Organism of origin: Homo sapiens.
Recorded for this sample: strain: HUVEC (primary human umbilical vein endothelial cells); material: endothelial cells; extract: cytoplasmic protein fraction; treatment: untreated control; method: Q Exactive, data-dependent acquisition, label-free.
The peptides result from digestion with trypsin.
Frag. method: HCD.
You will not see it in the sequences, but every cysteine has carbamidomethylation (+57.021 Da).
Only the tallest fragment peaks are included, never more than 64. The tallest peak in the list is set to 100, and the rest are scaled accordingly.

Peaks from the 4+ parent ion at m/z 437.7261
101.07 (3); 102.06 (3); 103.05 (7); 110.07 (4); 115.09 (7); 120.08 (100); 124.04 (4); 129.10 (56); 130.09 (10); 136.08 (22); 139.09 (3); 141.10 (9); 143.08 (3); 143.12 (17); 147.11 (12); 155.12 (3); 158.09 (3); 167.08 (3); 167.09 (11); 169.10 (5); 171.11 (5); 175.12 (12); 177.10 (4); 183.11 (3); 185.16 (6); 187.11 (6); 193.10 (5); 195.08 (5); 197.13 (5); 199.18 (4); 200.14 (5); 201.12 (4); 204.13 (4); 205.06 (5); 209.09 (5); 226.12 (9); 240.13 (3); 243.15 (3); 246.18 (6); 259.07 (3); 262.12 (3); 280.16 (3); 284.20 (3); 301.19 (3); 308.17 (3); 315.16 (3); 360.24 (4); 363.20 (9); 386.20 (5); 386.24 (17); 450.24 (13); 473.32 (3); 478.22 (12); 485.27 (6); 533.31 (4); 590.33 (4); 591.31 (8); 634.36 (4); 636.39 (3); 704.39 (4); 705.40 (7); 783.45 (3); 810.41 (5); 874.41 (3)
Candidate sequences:
* AAKDVFNKGYGFGM(+15.99)VK, 0.90
Modifications: oxidation on M14
Theoretical neutral mass: 1746.8763 Da
Mass error: -0.6 ppm
Protein: Non-selective voltage-gated ion channel VDAC3 (VDAC3, Q9Y277)
Location: 13-28
Taxon: Homo sapiens
Order taken from the database: K3-D4, F6-K8, G9-F12, G13-M14
Identified fragments: a2 at 115.09 | imm(F) at 120.08 | y1-H2O at 129.10 | y1-NH3 at 130.09 | imm(Y) at 136.08 | b2 at 143.08 | y1 at 147.11 | y2 at 246.18 | internal GFG at 262.12 | internal AKD at 315.16 | b4 at 386.20 | y4-CH4SO at 386.24 | y4 at 450.24 | b5 at 485.27 | y5-CH4SO at 533.31 | y6-CH4SO at 590.33 | y8 at 874.41